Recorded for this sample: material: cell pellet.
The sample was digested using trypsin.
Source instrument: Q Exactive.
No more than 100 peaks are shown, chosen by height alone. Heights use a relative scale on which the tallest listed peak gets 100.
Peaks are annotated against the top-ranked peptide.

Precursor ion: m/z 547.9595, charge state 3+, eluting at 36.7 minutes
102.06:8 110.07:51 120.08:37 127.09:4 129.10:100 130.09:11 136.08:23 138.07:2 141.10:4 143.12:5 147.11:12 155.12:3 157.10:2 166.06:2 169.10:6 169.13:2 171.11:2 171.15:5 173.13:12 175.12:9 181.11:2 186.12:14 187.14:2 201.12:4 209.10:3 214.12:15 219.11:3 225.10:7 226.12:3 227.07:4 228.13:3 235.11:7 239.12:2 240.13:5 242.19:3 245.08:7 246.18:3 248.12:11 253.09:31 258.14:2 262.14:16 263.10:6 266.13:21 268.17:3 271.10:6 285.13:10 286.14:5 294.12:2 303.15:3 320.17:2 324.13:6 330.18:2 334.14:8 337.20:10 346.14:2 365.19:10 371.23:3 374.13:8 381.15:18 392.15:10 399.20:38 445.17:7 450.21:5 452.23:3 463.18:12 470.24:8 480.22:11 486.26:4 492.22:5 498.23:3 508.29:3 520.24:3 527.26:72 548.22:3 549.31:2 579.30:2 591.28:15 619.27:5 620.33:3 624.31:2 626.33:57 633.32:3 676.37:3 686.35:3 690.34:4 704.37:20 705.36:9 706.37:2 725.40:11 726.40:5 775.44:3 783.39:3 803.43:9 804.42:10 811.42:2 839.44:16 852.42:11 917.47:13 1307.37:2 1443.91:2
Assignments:
- y1-18, 129.10
- y5, 527.26
- y6, 626.33
- Imm-H, 110.07
- y3, 399.20
- Imm-F, 120.08
- GAH internal, 266.13
- b6, 704.37
- GAHD internal, 381.15
- y2, 262.14
- y8, 839.44
- b8, 917.47
- y1, 147.11
- EDFA internal, 463.18
- y1-17, 130.09
- y7, 725.40
- VGAH internal, 365.19
- EDF internal, 392.15
- b7, 803.43
- DFA internal, 334.14
- y4, 470.24
- EDF-18 internal, 374.13
- Imm-E, 102.06
- AHD internal, 324.13
- b4, 486.26
- b5, 633.32
- b3, 371.23
- a7, 775.44
- b6-18, 686.35
- VGA internal, 228.13
- a6, 676.37
- y4-18, 452.23
- b2, 242.19
- KEDF internal, 520.24
Candidates:
- IKEDFAVNVVGAHDK (0.99)
Chemical formula: C73H116N20O23
Calculated mass: 1640.8522 Da
Bonds covered: 13 of 14
Order not shown by the fragments: I1-K2